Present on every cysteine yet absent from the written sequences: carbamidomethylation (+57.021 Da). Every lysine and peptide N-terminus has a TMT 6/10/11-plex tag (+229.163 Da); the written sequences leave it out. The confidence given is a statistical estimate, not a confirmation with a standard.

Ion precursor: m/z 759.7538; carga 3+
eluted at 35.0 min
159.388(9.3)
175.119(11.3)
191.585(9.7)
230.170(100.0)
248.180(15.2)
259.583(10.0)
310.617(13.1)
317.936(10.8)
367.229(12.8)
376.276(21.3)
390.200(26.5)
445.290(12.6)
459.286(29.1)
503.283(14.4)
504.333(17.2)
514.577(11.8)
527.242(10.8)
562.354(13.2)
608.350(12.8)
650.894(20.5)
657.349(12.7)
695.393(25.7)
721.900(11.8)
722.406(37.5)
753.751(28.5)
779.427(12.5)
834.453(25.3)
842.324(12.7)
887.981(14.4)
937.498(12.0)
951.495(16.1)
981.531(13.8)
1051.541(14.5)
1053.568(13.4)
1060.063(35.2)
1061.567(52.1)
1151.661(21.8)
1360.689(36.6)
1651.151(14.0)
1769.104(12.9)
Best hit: CIGKPGGSLDNSEQK - almost certain
Mods: only the fixed ones; Molecular formula: C88[13C]12H168N23[15N]3O31S; Precursor mass error: -0.3 ppm; Explained intensity: 49%; Bonds covered: 8 of 14; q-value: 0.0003; Protein: Mitochondrial import inner membrane translocase subunit (TIMM13, A0ABI7YMX0); Residues: 35-49; Species: Felis catus; Observed mass: 2276.240 Da
Interpreted peaks: 376.276 y1, 504.333 y2, 834.453 y5, 1360.689 y11, 887.981 y13++, 390.200 b1, 503.283 b2, 459.286 b4++, 608.350 b8++, 722.406 b10++, 779.427 b11++, 951.495 b14++, 753.751 p-H2O+++, 230.170 cleaved tag

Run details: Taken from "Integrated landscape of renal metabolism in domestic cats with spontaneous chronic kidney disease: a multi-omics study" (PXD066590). Organism of origin: Felis catus. The sample: material: kidney medulla. The protease here was trypsin. Mass spectrometer: Orbitrap Fusion Lumos.